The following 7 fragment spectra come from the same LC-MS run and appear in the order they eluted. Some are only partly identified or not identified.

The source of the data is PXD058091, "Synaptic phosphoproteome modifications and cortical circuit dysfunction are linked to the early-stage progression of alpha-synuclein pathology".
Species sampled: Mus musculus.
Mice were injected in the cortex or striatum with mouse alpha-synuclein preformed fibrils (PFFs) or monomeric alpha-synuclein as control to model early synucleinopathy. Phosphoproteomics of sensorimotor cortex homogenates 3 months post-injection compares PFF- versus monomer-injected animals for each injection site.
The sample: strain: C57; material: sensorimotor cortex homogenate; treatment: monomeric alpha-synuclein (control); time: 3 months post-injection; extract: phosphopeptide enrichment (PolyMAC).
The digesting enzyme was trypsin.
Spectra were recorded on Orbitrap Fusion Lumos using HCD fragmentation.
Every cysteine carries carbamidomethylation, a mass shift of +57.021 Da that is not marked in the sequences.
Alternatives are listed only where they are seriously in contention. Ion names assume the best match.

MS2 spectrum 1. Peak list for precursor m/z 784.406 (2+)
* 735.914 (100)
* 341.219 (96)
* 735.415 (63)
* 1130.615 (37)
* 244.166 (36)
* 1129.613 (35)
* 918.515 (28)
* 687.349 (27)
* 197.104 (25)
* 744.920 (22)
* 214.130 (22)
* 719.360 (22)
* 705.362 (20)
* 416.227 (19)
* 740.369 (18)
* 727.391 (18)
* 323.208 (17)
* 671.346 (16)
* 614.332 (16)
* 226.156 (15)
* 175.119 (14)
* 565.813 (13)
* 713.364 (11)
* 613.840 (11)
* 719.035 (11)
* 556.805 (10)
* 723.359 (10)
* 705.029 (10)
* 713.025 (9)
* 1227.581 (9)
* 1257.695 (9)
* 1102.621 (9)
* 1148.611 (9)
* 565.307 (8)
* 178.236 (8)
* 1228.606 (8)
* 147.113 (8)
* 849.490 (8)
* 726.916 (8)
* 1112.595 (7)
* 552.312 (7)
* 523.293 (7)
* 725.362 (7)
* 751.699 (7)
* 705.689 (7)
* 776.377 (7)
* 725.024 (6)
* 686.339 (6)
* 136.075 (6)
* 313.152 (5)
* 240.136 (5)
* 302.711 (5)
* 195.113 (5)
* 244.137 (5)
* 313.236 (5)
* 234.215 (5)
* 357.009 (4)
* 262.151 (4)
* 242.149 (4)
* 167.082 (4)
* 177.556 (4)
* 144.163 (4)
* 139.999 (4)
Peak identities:
y1 147.113
y2 244.166
y3 341.219
y5 552.312
b2 214.130
b8 849.490
b11 1227.581
y2-H2O 226.156
y3-H2O 323.208
b2-NH3 197.104
b9-H3PO4 918.515
b11-H3PO4 1129.613
b11-H3PO4++ 565.307
b12-H3PO4++ 613.840
prec-H3PO4++ 735.415
prec-H3PO4++ iso1 735.914
b11-H3PO4 iso1 1130.615
Suggested sequence: GRPPAEKLS[+79.9663]PNPPK
Conf.: very likely

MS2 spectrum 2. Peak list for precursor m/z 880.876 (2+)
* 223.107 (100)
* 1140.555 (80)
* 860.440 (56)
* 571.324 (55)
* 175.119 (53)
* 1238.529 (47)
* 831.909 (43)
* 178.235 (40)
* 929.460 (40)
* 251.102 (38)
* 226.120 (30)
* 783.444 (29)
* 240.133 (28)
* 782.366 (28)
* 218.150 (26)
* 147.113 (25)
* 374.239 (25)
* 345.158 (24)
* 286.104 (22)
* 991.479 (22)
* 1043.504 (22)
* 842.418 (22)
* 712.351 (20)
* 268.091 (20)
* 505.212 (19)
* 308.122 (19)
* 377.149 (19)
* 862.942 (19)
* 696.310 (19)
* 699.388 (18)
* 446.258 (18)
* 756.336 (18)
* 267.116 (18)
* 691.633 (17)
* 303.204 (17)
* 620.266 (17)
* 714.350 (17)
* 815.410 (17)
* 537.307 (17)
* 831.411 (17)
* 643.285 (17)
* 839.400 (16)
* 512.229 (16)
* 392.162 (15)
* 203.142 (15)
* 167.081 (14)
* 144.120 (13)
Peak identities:
y1 147.113
y2 218.150
y4 446.258
y8 860.440
y11 1238.529
b2 251.102
b3 308.122
b6 620.266
y8-H2O 842.418
y9-H3PO4 929.460
y10-H3PO4 1043.504
y11-H3PO4 1140.555
b4-H2O 377.149
a2 223.107
internal QP 226.120
Suggested sequence: SYGSQPNS[+79.9663]PTSEDLAK
Conf.: near certain

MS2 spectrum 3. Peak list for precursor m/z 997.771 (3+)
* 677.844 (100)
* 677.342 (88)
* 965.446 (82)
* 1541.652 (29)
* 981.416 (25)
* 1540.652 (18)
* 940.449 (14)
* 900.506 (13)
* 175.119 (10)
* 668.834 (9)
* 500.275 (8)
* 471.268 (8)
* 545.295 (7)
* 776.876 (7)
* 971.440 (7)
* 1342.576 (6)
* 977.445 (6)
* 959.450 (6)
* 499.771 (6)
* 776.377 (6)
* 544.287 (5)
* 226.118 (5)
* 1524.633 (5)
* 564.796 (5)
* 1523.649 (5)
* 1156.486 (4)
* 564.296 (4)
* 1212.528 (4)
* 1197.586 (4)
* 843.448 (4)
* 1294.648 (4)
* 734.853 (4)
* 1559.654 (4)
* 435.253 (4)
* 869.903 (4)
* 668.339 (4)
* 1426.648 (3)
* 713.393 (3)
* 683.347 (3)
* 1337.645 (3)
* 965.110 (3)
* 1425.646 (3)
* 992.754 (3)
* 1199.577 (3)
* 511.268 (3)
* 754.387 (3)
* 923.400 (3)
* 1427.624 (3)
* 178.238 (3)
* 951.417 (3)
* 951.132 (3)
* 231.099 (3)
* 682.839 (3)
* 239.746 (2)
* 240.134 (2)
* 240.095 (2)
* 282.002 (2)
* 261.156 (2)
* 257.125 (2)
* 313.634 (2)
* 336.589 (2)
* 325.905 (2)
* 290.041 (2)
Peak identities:
y1 175.119
y5 471.268
y7 713.393
y8++ 435.253
y9++ 499.771
y10++ 564.296
y12++ 677.342
y13++ 734.853
b5 511.268
b7 683.347
b8 754.387
b10 940.449
b14 1342.576
y12-H2O++ 668.339
y12-NH3++ 668.834
y14-H3PO4++ 776.377
y18-H3PO4++ 977.445
b15-H3PO4 1425.646
b16-H3PO4 1540.652
prec-H3PO4+++ 965.110
internal GPA 226.118
y10++ iso1 564.796
y12++ iso1 677.844
y14-H3PO4++ iso1 776.876
b15-H3PO4 iso1 1426.648
b16-H3PO4 iso1 1541.652
Suggested sequence: RGPAETAAADSEADT[+79.9663]DPEEERIEAGPAR
Conf.: very likely

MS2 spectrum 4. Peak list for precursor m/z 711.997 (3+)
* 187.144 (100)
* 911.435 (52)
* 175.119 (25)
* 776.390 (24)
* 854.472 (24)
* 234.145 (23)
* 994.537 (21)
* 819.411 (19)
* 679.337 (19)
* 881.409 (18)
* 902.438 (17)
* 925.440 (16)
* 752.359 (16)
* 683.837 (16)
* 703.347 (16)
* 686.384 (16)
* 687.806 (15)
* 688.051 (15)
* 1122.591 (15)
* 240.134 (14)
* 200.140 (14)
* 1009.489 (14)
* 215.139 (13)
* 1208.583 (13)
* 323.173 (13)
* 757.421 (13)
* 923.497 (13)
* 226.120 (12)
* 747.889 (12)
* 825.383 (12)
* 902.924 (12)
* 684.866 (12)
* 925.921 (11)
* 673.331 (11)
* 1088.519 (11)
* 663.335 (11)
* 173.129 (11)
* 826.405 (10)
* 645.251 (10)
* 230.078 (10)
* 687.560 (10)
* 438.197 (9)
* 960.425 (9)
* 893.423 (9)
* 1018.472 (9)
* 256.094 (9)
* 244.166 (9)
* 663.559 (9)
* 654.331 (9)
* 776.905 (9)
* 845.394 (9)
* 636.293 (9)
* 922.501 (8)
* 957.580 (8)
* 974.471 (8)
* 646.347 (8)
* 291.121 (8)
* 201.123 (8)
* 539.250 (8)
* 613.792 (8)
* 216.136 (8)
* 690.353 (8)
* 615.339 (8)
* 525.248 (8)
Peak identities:
y2 234.145
y7 752.359
y8 881.409
y11 1208.583
y13++ 683.837
y16++ 819.411
y18++ 960.425
b2 215.139
y2-H2O 216.136
y18-H3PO4++ 911.435
a2 187.144
prec-H3PO4+++ 679.337
Suggested sequence: TIS[+79.9663]DGTISAAKQESGKMDSK
Conf.: likely
Could also be: TISDGT[+79.9663]ISAAKQESGKMDSK [long shot]
Too few site-determining ions to place the modification firmly.

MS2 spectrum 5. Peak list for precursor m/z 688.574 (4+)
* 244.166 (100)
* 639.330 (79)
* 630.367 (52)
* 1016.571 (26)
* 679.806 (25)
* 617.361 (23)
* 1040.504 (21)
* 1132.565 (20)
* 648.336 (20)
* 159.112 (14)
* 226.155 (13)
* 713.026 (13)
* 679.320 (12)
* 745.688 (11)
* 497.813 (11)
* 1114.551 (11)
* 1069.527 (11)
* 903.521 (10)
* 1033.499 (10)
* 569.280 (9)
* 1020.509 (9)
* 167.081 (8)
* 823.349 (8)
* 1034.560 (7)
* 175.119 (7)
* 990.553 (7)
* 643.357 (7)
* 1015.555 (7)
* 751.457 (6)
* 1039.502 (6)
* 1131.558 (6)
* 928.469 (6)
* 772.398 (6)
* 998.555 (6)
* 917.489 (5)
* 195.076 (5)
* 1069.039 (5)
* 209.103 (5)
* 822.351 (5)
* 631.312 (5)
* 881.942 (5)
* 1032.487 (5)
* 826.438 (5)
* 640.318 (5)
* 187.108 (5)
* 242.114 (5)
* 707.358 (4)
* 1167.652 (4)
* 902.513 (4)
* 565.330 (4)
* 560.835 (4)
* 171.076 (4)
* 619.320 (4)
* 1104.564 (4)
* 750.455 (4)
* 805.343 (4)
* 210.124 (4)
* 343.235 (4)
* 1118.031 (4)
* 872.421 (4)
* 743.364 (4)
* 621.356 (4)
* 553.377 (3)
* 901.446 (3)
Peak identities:
y1 175.119
y6 643.357
y7 772.398
y8 901.446
y20++ 1118.031
y20+++ 745.688
b2 187.108
y13-H3PO4++ 743.364
y17-H3PO4++ 928.469
y19-H3PO4++ 1020.509
y20-H3PO4++ 1069.039
y21-H3PO4++ 1104.564
a2 159.112
Suggested sequence: SVTSAAPPSPATTHQHS[+79.9663]LEEPSNGIR
Conf.: likely
Could also be: SVTSAAPPS[+79.9663]PATTHQHSLEEPSNGIR [long shot]; SVTSAAPPSPAT[+79.9663]THQHSLEEPSNGIR [long shot]
Too few site-determining ions to place the modification firmly.

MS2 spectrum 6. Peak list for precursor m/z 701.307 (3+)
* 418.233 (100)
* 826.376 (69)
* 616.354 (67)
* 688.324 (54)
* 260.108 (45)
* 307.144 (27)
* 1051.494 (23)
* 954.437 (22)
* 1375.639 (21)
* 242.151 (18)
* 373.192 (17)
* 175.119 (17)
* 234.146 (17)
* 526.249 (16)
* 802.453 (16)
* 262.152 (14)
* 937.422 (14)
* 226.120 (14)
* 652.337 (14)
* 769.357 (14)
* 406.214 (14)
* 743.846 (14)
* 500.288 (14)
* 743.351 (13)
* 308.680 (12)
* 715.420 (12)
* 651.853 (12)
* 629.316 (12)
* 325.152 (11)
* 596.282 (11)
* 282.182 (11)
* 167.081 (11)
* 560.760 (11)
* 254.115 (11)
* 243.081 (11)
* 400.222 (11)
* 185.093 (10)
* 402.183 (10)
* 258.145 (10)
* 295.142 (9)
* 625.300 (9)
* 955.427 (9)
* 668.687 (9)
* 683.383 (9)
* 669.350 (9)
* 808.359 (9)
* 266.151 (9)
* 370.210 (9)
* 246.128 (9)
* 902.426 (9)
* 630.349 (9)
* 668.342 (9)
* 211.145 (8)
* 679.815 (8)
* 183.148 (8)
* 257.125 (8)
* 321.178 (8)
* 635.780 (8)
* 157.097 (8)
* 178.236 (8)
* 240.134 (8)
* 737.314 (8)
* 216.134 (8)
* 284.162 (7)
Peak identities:
y1 175.119
y2 262.152
y5 625.300
y7 769.357
y8 826.376
y9 954.437
y10 1051.494
y10++ 526.249
y14++ 737.314
b2 260.108
b3 373.192
b5 629.316
y8-H2O 808.359
y9-NH3 937.422
y11-H3PO4++ 560.760
y12-H3PO4++ 596.282
y14-H3PO4 1375.639
y14-H3PO4++ 688.324
internal LQQ 370.210
internal CLQ 402.183
Suggested sequence: VCLQQPSAS[+79.9663]PQGGSSFESR
Conf.: near certain

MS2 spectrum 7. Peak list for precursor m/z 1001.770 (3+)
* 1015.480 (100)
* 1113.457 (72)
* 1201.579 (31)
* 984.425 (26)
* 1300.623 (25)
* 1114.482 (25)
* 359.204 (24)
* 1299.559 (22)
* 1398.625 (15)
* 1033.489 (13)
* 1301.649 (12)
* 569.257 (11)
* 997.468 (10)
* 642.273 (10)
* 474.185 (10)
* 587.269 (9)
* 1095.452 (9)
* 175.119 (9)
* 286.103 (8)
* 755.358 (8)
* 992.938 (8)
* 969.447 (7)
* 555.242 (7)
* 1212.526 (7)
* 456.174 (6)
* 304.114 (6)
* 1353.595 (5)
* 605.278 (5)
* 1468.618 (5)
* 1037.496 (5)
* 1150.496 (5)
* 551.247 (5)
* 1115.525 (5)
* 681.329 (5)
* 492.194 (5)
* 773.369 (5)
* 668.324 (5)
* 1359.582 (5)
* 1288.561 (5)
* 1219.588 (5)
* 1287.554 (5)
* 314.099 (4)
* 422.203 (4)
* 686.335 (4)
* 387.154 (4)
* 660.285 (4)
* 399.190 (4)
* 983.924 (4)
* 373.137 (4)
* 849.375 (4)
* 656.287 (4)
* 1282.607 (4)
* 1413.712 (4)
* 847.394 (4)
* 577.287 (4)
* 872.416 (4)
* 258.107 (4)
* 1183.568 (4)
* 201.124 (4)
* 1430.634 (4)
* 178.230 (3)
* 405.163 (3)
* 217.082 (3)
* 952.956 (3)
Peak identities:
y1 175.119
y5 577.287
y9 1037.496
y11++ 605.278
y13 1353.595
y14 1468.618
b14 1398.625
b20++ 983.924
b7-H3PO4 681.329
b14-H3PO4 1300.623
Suggested sequence: T[+79.9663]PEGRASPALGSGHHDGSGDSLEMSSLDR
Conf.: likely
Could also be: TPEGRAS[+79.9663]PALGSGHHDGSGDSLEMSSLDR [long shot]
Too few site-determining ions to place the modification firmly.